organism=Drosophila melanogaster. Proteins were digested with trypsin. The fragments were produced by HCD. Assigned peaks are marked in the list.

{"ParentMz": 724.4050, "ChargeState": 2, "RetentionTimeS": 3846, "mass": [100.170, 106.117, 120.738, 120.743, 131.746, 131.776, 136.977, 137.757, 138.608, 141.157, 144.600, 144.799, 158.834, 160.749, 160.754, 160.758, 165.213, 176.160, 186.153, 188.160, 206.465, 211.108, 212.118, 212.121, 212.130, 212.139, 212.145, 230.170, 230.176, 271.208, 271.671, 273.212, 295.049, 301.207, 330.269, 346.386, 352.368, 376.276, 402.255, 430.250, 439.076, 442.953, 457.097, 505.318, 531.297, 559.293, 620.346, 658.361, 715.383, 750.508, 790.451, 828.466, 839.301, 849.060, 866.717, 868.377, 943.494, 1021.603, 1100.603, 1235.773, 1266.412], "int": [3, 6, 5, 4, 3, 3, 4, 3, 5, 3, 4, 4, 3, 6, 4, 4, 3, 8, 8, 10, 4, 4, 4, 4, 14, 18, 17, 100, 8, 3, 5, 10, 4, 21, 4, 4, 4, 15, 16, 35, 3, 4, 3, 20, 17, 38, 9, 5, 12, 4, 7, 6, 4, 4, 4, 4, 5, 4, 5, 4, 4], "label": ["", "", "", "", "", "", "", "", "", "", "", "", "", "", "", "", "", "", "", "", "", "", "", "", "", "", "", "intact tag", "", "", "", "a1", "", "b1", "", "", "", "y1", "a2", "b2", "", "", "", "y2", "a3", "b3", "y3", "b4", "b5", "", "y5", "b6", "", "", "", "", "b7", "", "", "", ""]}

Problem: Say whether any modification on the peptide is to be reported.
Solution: Yes. Modification list: a TMT 6/10/11-plex tag on the N-terminus and a TMT 6/10/11-plex tag on K9.

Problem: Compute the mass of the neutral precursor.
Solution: First m/z − 1.00728, then × 2: 1446.795 Da.

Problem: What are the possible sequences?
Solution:
1. (+229.16)-AEEVGIDEK(+229.16) - almost certain